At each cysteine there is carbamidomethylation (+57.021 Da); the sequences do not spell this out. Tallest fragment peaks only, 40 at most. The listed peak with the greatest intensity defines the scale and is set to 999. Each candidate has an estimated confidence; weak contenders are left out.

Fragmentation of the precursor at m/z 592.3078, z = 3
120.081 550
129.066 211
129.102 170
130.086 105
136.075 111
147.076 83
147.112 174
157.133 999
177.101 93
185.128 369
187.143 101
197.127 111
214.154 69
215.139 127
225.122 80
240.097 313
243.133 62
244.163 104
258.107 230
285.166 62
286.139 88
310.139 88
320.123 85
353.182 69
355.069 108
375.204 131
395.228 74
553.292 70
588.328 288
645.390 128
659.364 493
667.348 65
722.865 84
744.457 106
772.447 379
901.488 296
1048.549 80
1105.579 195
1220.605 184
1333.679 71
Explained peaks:
* 120.08 = F immonium
* 129.07 = int. AG
* 129.10 = y1-H2O+
* 130.09 = y1-NH3+
* 147.11 = y1+
* 157.13 = a2+
* 185.13 = b2+
* 215.14 = int. LE-CO
* 225.12 = int. LE-H2O
* 240.10 = int. EQ-H2O
* 243.13 = int. LE
* 258.11 = int. EQ
* 285.17 = int. AGR
* 375.20 = y3+
* 553.29 = y10++
* 588.33 = y5+
* 659.36 = y6+
* 772.45 = y7+
* 901.49 = y8+
* 1048.55 = y9+
* 1105.58 = y10+
Plausible peptides:
1. ALEQLNGFELAGRPMK via the M+1 peak [very likely]
Modified residues: none
Elemental formula: C78H128N22O23S
Calculated monoisotopic mass: 1772.9243 Da
Intensity explained: 75%
Bonds covered: 9 of 15

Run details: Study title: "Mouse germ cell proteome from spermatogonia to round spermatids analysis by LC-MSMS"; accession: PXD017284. The sample was obtained from Mus musculus. Sample conditions: material: male germ cells; fraction: fraction 3. Proteolysis was carried out with trypsin. Tandem mass spectra were obtained on Q Exactive HF by means of HCD fragmentation.